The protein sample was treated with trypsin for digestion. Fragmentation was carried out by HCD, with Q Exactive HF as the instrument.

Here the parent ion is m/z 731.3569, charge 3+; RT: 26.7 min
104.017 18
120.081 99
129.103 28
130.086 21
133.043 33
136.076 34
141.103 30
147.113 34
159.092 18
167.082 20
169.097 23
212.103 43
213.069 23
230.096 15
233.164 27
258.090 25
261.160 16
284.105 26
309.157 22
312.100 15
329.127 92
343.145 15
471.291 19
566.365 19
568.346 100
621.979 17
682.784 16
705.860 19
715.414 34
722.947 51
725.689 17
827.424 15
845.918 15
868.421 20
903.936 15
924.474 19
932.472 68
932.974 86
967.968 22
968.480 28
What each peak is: {"imm F": 120.081, "y1-H2O": 129.103, "y1-NH3": 130.086, "a1": 133.043, "internal-PA-CO": 141.103, "y1": 147.113, "internal-PA": 169.097, "internal-PN": 212.103, "a2": 230.096, "internal-FI-CO": 233.164, "b2": 258.090, "internal-FI": 261.160, "internal-PPN": 309.157, "b3": 329.127, "y4": 471.291, "y5": 568.346, "y17 3+": 621.979, "y6": 715.414, "p-NH3 3+": 725.689, "y17 2+": 932.472, "y17 2+ isotope": 932.974}
Ranked matches: {"C[Carbamidomethyl]PAPNLEGGPSVFIFPPNIK, carrying a calcium ion in place of two protons (+37.947 Da) at an undetermined site": "40%", "other": "60%"}
Measured neutral mass: 2191.049 Da